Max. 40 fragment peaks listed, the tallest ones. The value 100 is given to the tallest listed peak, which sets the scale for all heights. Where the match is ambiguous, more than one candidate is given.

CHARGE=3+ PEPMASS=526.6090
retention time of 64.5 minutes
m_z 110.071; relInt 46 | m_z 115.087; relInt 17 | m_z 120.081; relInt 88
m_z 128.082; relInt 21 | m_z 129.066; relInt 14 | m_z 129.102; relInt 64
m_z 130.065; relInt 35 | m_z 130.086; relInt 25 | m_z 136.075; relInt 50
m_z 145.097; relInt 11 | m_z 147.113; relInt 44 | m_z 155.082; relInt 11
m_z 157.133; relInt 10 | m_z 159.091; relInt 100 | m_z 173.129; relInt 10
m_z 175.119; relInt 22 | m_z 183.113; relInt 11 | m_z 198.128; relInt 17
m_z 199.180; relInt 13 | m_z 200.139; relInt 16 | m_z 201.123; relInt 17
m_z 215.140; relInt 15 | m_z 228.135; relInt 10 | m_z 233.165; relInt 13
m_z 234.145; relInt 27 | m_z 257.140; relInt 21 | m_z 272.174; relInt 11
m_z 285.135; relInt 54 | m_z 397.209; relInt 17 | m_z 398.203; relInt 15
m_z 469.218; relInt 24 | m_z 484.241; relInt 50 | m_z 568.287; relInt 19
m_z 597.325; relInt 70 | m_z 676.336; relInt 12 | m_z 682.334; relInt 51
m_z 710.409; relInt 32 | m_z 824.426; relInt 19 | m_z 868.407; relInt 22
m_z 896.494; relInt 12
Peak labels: y1 147.113, y2 234.145, y3 397.209, y4 484.241, y5 597.325, y6 710.409, y7 896.494, b2 285.135, b4 469.218, b5 568.287, b6 682.334, b7 868.407, y1-18 129.102, y1-17 130.086, a2 257.140, int IS-28 173.129, int IS-18 183.113, int IS 201.123, int PSVN 398.203, imm. H 110.071, imm. F 120.081, imm. Y 136.075, imm. W 159.091
Leading candidate: HFPSVNWLISYSK 99%
PTMs: none | Chemical formula: C76H108N18O19 | Mass error: +0.9 ppm | Intensity explained: 77% | Backbone bonds with an ion: 10 of 12 | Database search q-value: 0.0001 | Neutral mass: 1576.805 Da | Order taken from the database: H1-F2, P3-S4

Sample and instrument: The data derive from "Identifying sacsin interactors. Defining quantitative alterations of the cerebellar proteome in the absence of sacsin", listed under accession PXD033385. Organisms in this study: Homo sapiens and Mus musculus. Recorded for this sample: strain: C57BL/6; material: cerebellum; genotype: wild type; extract: whole tissue lysate (8 M urea); method: Orbitrap Exploris 480. Peptides were produced with trypsin as the protease. The data were collected using HCD fragmentation.